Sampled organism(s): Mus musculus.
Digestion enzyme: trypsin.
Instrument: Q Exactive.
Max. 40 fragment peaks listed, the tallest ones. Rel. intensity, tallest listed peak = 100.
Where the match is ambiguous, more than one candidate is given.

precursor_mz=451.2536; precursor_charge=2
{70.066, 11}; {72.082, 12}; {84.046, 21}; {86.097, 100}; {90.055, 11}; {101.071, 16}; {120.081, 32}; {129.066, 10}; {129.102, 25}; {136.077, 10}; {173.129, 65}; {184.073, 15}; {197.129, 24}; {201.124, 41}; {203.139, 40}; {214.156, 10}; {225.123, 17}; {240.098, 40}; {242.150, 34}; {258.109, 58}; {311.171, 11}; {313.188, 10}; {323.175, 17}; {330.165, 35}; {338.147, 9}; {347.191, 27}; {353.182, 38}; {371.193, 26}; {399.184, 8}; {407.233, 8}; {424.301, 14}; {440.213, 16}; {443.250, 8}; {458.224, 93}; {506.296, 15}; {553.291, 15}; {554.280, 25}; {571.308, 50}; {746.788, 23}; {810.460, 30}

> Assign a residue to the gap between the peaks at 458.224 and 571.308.
Taking the difference yields 113.084, in agreement with leucine or isoleucine (L/I), residue mass 113.084.

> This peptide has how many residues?
Number of residues: 8.

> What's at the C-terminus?
Alanine, A.

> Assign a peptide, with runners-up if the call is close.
{"SLEQLQLA": "99%"}

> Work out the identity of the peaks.
86.097,immonium L/I
90.055,y1
101.071,immonium Q
173.129,a2
201.124,b2
203.139,y2
214.156,internal QL-CO
240.098,internal EQ-H2O
242.150,internal QL
258.109,internal EQ
313.188,y3-H2O
330.165,b3
353.182,internal LEQ-H2O
371.193,internal LEQ
440.213,b4-H2O
458.224,b4
554.280,b5-NH3
571.308,b5

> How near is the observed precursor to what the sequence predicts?
The calculated value is m/z 451.2531, and the resulting error is +1.1 ppm.

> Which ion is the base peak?
m/z: 86.097 | Ion: immonium L/I | Description: the immonium ion of leucine or isoleucine

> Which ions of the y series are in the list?
y1 and y2.

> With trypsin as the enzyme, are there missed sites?
It has none.